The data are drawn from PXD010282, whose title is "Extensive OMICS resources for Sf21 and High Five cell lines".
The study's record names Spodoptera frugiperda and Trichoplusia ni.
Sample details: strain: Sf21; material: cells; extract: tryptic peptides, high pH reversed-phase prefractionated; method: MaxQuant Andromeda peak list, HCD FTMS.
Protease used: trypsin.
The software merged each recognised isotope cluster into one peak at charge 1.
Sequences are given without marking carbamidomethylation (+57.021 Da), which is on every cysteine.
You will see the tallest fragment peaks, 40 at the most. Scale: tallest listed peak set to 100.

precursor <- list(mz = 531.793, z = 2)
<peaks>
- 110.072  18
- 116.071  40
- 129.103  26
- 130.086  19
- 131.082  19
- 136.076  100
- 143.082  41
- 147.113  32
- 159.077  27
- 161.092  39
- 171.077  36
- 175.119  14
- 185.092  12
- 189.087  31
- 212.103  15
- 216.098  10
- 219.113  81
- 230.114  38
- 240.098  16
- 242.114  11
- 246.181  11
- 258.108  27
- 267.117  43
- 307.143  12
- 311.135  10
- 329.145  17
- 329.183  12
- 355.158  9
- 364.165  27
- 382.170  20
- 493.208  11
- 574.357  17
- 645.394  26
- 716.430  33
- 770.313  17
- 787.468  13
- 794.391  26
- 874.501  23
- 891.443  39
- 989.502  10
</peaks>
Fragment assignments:
- y(1), 147.113
- y(2), 246.181
- y(5), 574.357
- y(6), 645.394
- y(7), 716.430
- y(8), 787.468
- y(9), 874.501
- b(2), 189.087
- y(1)-H2O, 129.103
- y(1)-NH3, 130.086
- b(2)-H2O, 171.077
- b(3)-H2O, 258.108
- b(4)-H2O, 329.145
- a(2), 161.092
- int(SAA-H2O), 212.103
- int(SAA), 230.114
- int(SQL), 329.183
Likeliest peptide: STSAAASQLVK, probability 99%
Modifications: none | Chemical formula: C44H79N13O17 | Theoretical neutral mass: 1061.5717 Da | Share of listed intensity explained: 40% | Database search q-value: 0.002 | Organism: Spodoptera frugiperda